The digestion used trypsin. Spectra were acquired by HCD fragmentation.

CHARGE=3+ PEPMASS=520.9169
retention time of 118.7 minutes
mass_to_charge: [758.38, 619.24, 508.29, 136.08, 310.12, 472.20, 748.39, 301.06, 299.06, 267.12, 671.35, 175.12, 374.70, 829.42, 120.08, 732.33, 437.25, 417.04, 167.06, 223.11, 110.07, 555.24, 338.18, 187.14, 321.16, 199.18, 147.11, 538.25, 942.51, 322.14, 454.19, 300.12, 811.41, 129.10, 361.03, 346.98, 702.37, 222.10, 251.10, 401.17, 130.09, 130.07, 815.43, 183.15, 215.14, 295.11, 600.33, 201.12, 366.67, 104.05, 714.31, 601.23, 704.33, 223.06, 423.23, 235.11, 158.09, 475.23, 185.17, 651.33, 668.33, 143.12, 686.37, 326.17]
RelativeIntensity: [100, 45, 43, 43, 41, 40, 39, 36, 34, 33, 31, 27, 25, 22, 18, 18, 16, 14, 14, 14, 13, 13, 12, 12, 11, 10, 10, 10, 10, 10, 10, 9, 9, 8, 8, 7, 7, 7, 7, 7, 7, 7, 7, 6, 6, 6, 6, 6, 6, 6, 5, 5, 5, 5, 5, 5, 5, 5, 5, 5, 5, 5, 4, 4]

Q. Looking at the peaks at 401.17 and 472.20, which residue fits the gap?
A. The gap amounts to 71.03; the matching residue is alanine (A) at residue mass 71.04.

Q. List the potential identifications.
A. PSDTAM(ox)LASYAVYR, very high

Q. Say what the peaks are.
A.
y1 +R: 175.12
y2 +Y: 338.18
y3 +V: 437.25
y4 +A: 508.29
y5 +Y: 671.35
y6 +S: 758.38
y7 +A: 829.42
y8 +L: 942.51
b3 +PSD: 300.12
b4 +T: 401.17
b5 +A: 472.20
b6 +M(ox): 619.24
b7 +L: 732.33
y1-NH3: 158.09
y2-NH3: 321.16
y7-H2O: 811.41
b5-H2O: 454.19
b6-CH4SO: 555.24
b6-H2O: 601.23
b7-CH4SO: 668.33
b7-H2O: 714.31
a7: 704.33
int SY-CO: 223.11
int YA: 235.11
int SY: 251.10
int ASY: 322.14
immonium M: 104.05
immonium Y: 136.08

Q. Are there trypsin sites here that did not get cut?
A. The peptide contains none.

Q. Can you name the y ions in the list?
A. y1, y2, y3, y4, y5, y6, y7 and y8.

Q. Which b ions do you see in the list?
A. b3, b4, b5, b6 and b7.

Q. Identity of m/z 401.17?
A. Peak m/z 401.17 -> b4: the first 4 residues (PSDT), charge 1+.